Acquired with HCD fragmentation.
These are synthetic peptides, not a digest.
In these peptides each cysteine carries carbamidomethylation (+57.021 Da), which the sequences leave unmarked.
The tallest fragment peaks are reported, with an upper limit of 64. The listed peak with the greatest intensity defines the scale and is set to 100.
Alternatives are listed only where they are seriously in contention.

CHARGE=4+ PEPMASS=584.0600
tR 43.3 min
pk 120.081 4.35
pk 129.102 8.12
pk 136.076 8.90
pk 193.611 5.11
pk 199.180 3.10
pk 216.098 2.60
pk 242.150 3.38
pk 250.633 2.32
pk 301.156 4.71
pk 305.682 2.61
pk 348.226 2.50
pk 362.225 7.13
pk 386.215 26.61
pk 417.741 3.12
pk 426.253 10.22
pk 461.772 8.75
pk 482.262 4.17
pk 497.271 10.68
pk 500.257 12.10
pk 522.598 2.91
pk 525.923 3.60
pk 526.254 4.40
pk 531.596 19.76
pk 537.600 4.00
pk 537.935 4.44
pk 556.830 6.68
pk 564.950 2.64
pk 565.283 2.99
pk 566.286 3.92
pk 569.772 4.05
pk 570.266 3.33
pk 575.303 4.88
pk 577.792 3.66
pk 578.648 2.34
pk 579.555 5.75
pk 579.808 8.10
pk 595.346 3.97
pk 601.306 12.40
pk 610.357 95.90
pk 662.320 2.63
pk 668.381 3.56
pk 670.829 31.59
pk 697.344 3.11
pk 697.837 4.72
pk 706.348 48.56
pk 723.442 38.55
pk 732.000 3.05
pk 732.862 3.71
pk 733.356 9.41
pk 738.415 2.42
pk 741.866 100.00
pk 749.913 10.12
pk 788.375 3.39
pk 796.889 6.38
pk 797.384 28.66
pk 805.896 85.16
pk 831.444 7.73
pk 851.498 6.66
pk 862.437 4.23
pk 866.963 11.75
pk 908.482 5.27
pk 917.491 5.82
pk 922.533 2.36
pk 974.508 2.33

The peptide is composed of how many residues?
Residues: 20.

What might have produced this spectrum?
- KPAAELIQAAWRYYATNPNR [99%]

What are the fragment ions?
136.076 immonium Y; 193.611 y3++; 216.098 int. TN; 242.150 int. IQ; 250.633 y4++; 301.156 y5++; 305.682 b6++; 362.225 b7++; 386.215 y3; 417.741 b8-NH3++; 426.253 b8++; 461.772 b9++; 482.262 int. PAAEL; 497.271 b5; 500.257 y4; 537.600 y13+++; 537.935 y13+++ isotope; 577.792 y9++; 579.555 parent-H2O++++; 579.808 parent-NH3++++; 595.346 int. PAAELI; 601.306 y5; 610.357 b6; 662.320 y10-NH3++; 668.381 b12++; 670.829 y10++; 697.344 y11-H2O++; 697.837 y11-NH3++; 706.348 y11++; 723.442 b7; 732.862 y12-H2O++; 733.356 y12-NH3++; 741.866 y12++; 749.913 b13++; 796.889 y13-H2O++; 797.384 y13-NH3++; 805.896 y13++; 831.444 b14++; 851.498 b8; 862.437 y14++; 866.963 b15++; 908.482 b16-H2O++; 917.491 b16++; 922.533 b9; 974.508 b17++

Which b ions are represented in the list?
b5, b6, b7, b8, b9, b12, b13, b14, b15, b16 and b17.